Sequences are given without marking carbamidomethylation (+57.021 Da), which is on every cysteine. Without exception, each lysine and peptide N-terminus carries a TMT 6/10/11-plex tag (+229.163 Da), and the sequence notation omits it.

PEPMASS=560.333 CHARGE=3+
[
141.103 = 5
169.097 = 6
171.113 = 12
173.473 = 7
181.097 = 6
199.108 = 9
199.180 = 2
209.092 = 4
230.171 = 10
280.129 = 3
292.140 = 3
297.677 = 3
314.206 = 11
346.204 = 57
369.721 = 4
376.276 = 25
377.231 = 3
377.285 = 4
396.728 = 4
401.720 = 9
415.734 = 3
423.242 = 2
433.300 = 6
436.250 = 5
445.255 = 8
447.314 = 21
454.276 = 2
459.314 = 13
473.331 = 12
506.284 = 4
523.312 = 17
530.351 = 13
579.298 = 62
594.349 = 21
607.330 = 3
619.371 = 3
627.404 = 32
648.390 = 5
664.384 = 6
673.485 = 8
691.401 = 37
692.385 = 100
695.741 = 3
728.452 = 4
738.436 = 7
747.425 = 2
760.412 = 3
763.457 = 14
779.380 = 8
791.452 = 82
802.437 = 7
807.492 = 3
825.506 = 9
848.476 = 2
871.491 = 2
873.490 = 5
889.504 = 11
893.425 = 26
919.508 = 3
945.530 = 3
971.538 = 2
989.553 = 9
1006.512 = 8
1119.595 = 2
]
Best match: M(+31.99)ITGDNILIAK (prob. 0.40)
Observed mass: 1677.977 Da
Peak labels: tag ion = 230.171, y1 = 376.276, y2 = 447.314, b2 = 506.284, b3 = 607.330, y4 = 673.485, b5 = 779.380, b6 = 893.425, b7 = 1006.512, b8 = 1119.595

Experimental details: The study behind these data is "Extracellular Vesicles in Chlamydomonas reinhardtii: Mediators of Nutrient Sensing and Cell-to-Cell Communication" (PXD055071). Sample: Chlamydomonas reinhardtii. The sample: material: extracellular vesicles from culture medium. The sample was digested using trypsin. Spectra from Orbitrap Fusion, fragmentation method HCD.